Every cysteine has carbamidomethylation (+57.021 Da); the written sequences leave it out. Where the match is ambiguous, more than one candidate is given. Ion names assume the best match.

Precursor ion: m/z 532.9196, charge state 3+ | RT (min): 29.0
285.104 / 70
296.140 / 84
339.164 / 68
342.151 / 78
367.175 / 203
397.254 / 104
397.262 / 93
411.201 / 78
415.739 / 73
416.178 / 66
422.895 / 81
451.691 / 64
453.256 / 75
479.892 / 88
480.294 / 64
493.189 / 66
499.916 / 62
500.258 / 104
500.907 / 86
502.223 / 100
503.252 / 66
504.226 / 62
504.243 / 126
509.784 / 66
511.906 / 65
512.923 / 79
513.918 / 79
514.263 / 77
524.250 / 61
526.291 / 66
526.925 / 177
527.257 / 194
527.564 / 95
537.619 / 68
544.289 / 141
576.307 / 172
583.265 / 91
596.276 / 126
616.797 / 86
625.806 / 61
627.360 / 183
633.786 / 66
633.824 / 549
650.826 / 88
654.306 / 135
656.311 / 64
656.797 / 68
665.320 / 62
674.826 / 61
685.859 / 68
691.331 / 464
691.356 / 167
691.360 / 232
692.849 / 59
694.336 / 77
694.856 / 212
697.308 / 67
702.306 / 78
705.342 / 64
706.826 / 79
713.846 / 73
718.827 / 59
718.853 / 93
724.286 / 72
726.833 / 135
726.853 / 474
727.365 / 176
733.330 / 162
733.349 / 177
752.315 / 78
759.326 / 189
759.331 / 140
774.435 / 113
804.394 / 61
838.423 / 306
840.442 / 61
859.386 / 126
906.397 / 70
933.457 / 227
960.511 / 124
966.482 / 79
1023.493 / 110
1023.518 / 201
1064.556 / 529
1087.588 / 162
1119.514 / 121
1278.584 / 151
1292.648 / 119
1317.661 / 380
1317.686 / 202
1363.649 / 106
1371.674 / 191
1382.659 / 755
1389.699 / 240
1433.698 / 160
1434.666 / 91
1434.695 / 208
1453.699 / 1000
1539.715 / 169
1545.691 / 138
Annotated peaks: {"397.254": "y3", "544.289": "y4", "691.360": "y5", "838.423": "y6", "966.482": "y7", "1023.518": "y8", "576.307": "y9++", "633.824": "y10++", "691.331": "y11++", "726.853": "y12++", "1539.715": "y13", "759.326": "b8", "906.397": "b9", "480.294": "y4-CH4SO", "527.257": "y4-NH3", "627.360": "y5-CH4SO", "411.201": "y6-NH3++", "1317.661": "y11-CH4SO", "1363.649": "y11-H2O", "1434.695": "y12-H2O", "526.925": "p-H2O+++", "416.178": "int. DDKG"}
Proposed sequence: GSADDKGQFFM[+15.9949]HLK
Certainty: 99%
Monoisotopic mass: 1595.7402 Da
Intensity explained: 32%
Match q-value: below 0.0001
Order not shown by the fragments: H12-K14

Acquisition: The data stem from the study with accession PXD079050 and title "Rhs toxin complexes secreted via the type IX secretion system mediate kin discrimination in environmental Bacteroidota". Organism(s): Chryseobacterium nematophagum. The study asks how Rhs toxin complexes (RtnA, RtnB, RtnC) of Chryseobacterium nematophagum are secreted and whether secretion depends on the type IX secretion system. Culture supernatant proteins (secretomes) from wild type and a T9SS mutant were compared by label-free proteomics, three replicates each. Experimental condition: material: culture supernatant (secreted proteins); genotype: wild type; time: overnight culture; extract: TCA precipitation. Cleavage enzyme: trypsin. Instrument of acquisition: timsTOF HT.